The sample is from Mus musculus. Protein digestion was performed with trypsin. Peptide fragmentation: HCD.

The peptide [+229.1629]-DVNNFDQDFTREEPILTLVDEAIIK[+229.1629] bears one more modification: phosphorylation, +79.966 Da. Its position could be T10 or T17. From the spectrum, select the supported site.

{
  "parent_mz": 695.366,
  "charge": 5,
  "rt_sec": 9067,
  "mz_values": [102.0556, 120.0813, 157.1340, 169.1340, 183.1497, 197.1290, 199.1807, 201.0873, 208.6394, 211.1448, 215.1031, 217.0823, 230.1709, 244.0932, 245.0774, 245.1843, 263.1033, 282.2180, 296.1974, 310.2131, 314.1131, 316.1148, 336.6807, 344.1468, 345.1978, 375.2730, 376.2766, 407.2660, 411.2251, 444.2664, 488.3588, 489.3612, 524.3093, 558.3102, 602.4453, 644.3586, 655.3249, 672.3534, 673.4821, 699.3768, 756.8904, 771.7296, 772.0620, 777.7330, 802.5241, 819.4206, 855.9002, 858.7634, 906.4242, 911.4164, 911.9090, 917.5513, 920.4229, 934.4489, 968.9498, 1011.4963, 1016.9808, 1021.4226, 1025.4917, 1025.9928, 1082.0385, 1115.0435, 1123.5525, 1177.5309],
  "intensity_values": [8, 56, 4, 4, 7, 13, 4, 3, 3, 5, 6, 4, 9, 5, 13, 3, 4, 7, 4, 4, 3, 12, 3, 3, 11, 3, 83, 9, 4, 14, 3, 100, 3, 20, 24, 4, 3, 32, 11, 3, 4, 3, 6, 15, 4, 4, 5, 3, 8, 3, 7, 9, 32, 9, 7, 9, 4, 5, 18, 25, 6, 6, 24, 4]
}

The evidence from b13²⁺ at 920.4229, b14²⁺ at 968.9498 and b15²⁺ at 1025.4917 fits T17 and not T10. [+229.1629]-DVNNFDQDFTREEPILT[+79.9663]LVDEAIIK[+229.1629], with T17 as the site.

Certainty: near certain, 99%
Identified fragments:
- 102.0556: immonium E
- 120.0813: immonium F
- 183.1497: int(PI-CO)
- 201.0873: int(EA)
- 211.1448: int(PI)
- 215.1031: int(VD)
- 217.0823: int(DE-CO)
- 230.1709: cleaved tag
- 244.0932: int(DQ)
- 245.0774: int(DE)
- 245.1843: y2²⁺
- 263.1033: int(FD)
- 316.1148: int(DEA)
- 344.1468: int(VDE)
- 345.1978: b1
- 376.2766: y1
- 444.2664: b2
- 489.3612: y2
- 558.3102: b3
- 602.4453: y3
- 644.3586: a4
- 655.3249: b4-NH3
- 672.3534: b4
- 673.4821: y4
- 802.5241: y5
- 819.4206: b5
- 855.9002: b12²⁺
- 911.4164: b13-H2O²⁺
- 911.9090: b13-NH3²⁺
- 917.5513: y6
- 920.4229: b13²⁺
- 934.4489: b6
- 968.9498: b14²⁺
- 1016.9808: b15-NH3²⁺
- 1025.4917: b15²⁺
- 1025.9928: b15²⁺ isotope
- 1082.0385: b16²⁺
- 1123.5525: b17-H3PO4²⁺
- 1177.5309: b8